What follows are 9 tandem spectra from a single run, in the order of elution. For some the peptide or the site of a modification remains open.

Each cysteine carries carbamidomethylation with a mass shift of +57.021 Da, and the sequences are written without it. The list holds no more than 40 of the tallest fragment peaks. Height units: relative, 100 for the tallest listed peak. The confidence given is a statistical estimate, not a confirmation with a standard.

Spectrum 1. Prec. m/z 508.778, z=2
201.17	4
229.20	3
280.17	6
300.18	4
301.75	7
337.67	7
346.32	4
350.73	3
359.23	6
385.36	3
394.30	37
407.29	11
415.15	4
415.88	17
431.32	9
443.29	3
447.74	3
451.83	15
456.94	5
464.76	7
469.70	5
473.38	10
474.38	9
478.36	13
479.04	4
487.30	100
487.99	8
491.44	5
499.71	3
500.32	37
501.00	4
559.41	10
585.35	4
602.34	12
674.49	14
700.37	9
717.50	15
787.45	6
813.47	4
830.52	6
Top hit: ADLDKQK[+43.0058]R
Probability: 80%
Next best: ADLDK[+43.0058]QKR (5%)
Localization is not certain.
Peak assignments for the leading candidate: b3 (300.18), y4²⁺ (301.75), y2 (346.32), y5²⁺ (359.23), b4 (415.15), y6²⁺ (415.88), y7²⁺ (473.38), y4-NH3 (585.35), y4 (602.34), y5-NH3 (700.37), y5 (717.50), y6-NH3 (813.47), y6 (830.52)

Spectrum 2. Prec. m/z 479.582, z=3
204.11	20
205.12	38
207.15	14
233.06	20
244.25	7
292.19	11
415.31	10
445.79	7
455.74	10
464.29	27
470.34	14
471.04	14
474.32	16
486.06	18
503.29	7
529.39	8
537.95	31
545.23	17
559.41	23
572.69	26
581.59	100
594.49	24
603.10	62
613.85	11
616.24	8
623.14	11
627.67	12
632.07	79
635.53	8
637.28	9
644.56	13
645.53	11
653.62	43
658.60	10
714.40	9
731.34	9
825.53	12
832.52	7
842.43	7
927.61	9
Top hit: unidentified

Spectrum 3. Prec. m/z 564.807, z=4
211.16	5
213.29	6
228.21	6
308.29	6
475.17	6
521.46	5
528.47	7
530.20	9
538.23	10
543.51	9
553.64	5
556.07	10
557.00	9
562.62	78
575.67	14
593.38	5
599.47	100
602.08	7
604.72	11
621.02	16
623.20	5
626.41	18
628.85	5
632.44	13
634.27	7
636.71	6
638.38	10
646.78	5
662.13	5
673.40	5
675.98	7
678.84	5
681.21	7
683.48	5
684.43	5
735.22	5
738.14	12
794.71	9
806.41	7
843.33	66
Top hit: ETIVQPLNNKNRLPYYHR at M+1
Probability: 98%
Peak assignments: y3 (475.17), y12³⁺ (530.20), y13³⁺ (562.62), b11²⁺ (626.41), y4 (638.38), y5 (735.22), y11²⁺ (738.14), y12²⁺ (794.71), y13²⁺ (843.33)

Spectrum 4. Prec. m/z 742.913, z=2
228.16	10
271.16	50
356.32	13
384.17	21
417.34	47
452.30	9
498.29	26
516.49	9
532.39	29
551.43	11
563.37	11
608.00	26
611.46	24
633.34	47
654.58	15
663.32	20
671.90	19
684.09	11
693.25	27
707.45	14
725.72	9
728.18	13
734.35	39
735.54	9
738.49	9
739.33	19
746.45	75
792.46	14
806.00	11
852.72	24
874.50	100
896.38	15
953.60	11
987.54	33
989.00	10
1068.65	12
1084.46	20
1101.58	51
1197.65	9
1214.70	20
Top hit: AAQLNIKLTN[+0.9840]GNAR
Probability: 99%
Peak assignments: y2-H2O (228.16), b3 (271.16), a4 (356.32), b4 (384.17), y4 (417.34), b5 (498.29), y5 (532.39), y10²⁺ (551.43), b11²⁺ (563.37), y11²⁺ (608.00), b6 (611.46), y6 (633.34), y12²⁺ (671.90), y13²⁺ (707.45), precursor-H2O²⁺ (734.35), b7 (739.33), y7 (746.45), y8 (874.50), b9 (953.60), y9 (987.54), b10 (1068.65), y10 (1101.58), y11-NH3 (1197.65), y11 (1214.70)

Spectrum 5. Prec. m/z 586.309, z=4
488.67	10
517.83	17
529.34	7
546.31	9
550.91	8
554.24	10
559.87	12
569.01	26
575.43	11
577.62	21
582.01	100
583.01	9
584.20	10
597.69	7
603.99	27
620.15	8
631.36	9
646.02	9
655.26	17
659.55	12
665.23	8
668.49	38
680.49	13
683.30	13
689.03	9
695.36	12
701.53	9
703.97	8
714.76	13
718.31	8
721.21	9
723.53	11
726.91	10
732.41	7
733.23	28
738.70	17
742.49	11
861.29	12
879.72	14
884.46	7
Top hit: EAFRLFDKEGN[+0.9840]GYISRPTLK
Probability: 95%
Peak assignments: b9²⁺ (569.01), y10²⁺ (575.43), precursor-H2O⁴⁺ (582.01), b10²⁺ (597.69), y11²⁺ (603.99), y12²⁺ (668.49), b12²⁺ or y6-H2O (683.30), y6 (701.53), y13²⁺ (732.41)

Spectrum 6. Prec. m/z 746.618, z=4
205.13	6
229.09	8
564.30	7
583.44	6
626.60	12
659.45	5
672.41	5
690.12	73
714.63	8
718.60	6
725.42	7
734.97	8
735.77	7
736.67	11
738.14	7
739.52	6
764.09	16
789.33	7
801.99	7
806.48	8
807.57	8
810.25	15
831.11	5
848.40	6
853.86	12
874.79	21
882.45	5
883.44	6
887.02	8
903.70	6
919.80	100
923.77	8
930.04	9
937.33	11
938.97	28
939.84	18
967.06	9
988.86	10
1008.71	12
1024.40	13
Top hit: SVAHEWKHLASAATEEEVAMAK[+43.0058]NQFR
Probability: 40%
Peak assignments: y4 (564.30), y6 (806.48), b22³⁺ (807.57), b15²⁺ or a7 (810.25), b16²⁺ (874.79), b17-H2O²⁺ (930.04), y7 or b25³⁺ (937.33), b17²⁺ (938.97), b18²⁺ (988.86), y8 (1008.71), b19²⁺ (1024.40)

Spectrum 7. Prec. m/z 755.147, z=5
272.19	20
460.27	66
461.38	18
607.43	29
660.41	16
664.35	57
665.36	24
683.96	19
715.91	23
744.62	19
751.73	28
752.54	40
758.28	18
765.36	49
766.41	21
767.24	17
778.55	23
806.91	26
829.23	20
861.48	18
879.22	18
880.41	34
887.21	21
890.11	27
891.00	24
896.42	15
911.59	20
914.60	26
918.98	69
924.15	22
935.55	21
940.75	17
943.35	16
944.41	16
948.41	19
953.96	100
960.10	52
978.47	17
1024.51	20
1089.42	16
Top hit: TN[+0.9840]DQDRDSQGFIHLQMGTNKFANQAGMTGFGMPR
Probability: 45%
Next best: TNDQDRDSQ[+0.9840]GFIHLQMGTNKFANQAGMTGFGMPR (10%); TNDQ[+0.9840]DRDSQGFIHLQMGTNKFANQAGMTGFGMPR (10%); TNDQDR[+0.9840]DSQGFIHLQMGTNKFANQAGMTGFGMPR (10%)
Localization is not certain.
Peak assignments for the leading candidate: y2 (272.19), y4 (460.27), y4 iso1 (461.38), y5 (607.43), y6 (664.35), y6 iso1 (665.36), precursor-H2O⁵⁺ (751.73), b13²⁺ (758.28), y7 (765.36), y7 iso1 (766.41), b7-NH3 (829.23), b15²⁺ (879.22), y8 (896.42), y17²⁺ (914.60), y9-H2O or b16-H2O²⁺ (935.55), b25³⁺ (940.75), y18²⁺ (943.35), b16²⁺ (944.41), y10 (1024.51)

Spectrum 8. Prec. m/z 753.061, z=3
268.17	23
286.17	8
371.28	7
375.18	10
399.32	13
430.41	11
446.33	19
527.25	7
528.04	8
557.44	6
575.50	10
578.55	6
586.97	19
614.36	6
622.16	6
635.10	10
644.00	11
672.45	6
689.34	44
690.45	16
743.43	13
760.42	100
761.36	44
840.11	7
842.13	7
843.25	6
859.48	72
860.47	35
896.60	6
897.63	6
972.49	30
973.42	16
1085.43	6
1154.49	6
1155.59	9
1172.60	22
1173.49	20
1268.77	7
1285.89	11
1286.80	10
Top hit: ATLLQSEK[+43.0058]EELLVANEAAER
Probability: 90%
Peak assignments: b3-H2O (268.17), a4 (371.28), y3 (375.18), b4 (399.32), y8²⁺ (430.41), y4 (446.33), b5 (527.25), y5-H2O (557.44), y5 (575.50), b10²⁺ (586.97), b6 (614.36), y6 (689.34), y6 iso1 (690.45), b7 (743.43), y7 (760.42), y7 iso1 (761.36), b15²⁺ (842.13), y8 (859.48), y8 iso1 (860.47), b8-H2O (896.60), y9 (972.49), y9 iso1 (973.42), b10-NH3 (1155.59), b10 (1172.60), b10 iso1 (1173.49), b11-NH3 (1268.77)

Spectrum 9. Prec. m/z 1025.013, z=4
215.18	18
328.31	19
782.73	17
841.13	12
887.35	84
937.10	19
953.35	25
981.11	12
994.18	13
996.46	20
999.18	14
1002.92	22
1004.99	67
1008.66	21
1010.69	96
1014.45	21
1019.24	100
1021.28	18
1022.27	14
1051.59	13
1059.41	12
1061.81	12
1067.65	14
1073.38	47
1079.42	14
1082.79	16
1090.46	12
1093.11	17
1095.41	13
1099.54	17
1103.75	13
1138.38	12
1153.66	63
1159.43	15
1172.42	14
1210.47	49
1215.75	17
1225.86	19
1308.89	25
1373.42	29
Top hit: AKGGEEPLPEAIWWLLCTGDVPSEAQTAAITKEWNAR at M+2
Probability: 60%
Next best: AKGGEEPLPEAIWWLLCTGDVPSEAQ[+0.9840]TAAITKEWNAR at M+1 (15%); AKGGEEPLPEAIWWLLCTGDVPSEAQTAAITKEWN[+0.9840]AR at M+1 (10%)
The extra dalton could be deamidation or an isotope peak.
Peak assignments for the leading candidate: b8 or b14²⁺ (782.73), y16²⁺ (887.35), y18²⁺ (994.18), b10 (1008.66), a11 (1051.59), y20²⁺ (1073.38), b11 (1079.42), b20-H2O²⁺ (1103.75)

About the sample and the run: The biological source of the sample is Caenorhabditis elegans. Enzymatic digestion was performed using trypsin. Recorded with HCD fragmentation (instrument: Orbitrap Fusion Lumos). Fragment m/z values are accurate only to about 0.5.